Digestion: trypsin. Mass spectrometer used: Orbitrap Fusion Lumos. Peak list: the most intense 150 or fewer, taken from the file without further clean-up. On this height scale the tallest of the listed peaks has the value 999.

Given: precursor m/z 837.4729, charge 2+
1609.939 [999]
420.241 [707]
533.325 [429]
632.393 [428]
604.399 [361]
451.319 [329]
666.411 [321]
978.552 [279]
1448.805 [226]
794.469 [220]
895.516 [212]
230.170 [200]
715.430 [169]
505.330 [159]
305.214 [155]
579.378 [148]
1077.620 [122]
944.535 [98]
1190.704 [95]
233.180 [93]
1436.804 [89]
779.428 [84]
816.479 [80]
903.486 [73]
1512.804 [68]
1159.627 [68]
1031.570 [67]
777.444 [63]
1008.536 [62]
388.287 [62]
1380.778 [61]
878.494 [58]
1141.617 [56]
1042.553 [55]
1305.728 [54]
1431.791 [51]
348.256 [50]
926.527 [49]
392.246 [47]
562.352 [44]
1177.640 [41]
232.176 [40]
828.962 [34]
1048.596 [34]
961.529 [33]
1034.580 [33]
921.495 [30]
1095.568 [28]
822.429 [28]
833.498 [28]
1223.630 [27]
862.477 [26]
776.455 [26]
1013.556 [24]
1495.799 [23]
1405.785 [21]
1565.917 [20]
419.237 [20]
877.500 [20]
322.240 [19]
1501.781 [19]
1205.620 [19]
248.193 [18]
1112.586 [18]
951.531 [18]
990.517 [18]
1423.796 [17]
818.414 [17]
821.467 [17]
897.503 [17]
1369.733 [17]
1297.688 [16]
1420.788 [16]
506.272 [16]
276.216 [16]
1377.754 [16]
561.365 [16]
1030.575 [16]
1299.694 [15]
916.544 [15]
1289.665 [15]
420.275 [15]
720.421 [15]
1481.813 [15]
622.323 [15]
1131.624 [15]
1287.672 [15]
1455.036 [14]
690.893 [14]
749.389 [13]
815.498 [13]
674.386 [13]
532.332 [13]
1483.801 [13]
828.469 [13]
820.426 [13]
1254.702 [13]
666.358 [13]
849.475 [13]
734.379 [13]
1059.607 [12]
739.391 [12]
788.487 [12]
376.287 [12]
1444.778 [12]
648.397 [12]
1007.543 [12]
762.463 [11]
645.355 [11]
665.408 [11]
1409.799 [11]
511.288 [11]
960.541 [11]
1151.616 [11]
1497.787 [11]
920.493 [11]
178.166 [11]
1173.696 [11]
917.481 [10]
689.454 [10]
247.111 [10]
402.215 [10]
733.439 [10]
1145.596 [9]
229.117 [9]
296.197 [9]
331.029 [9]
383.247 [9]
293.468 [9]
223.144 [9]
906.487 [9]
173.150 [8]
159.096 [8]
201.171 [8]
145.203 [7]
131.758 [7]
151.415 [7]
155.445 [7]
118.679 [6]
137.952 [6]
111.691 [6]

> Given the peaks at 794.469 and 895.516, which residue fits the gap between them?
Here the gap is 101.047, a match for threonine (T) with its residue mass of 101.048.

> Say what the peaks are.
451.319 (y1), 579.378 (y2), 666.411 (y3), 794.469 (y4), 895.516 (y5), 1042.553 (y6), 1141.617 (y7), 1254.702 (y8), 420.241 (b1), 533.325 (b2), 632.393 (b3), 779.428 (b4), 1008.536 (b6), 1095.568 (b7), 1223.630 (b8), 561.365 (y2-H2O), 562.352 (y2-NH3), 648.397 (y3-H2O), 776.455 (y4-H2O), 777.444 (y4-NH3), 877.500 (y5-H2O), 878.494 (y5-NH3), 978.552 (y6-CH4SO), 1077.620 (y7-CH4SO), 1190.704 (y8-CH4SO), 715.430 (b4-CH4SO), 816.479 (b5-CH4SO), 944.535 (b6-CH4SO), 990.517 (b6-H2O), 1031.570 (b7-CH4SO), 1159.627 (b8-CH4SO), 1205.620 (b8-H2O), 392.246 (a1), 505.330 (a2), 604.399 (a3), 828.469 (precursor-H2O^2), 828.962 (precursor-NH3^2), 247.111 (int. VM(ox)), 305.214 (tag ion)

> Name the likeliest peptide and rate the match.
1. (tmtpro)-DIVM(ox)TQSQK(tmtpro): confident

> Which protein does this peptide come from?
Immunoglobulin kappa variable 6-13 (Igkv6-13, A0A0G2JGY3), residues 25 to 33 (not unique: other genes encoding it, 3).

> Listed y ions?
y1, y2, y3, y4, y5, y6, y7 and y8.

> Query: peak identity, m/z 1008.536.
m/z 1008.536 represents b6, namely the first 6 residues (DIVMTQ), charge 1+.

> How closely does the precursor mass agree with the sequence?
The mass error is -0.2 ppm, as the calculated m/z is 837.4730.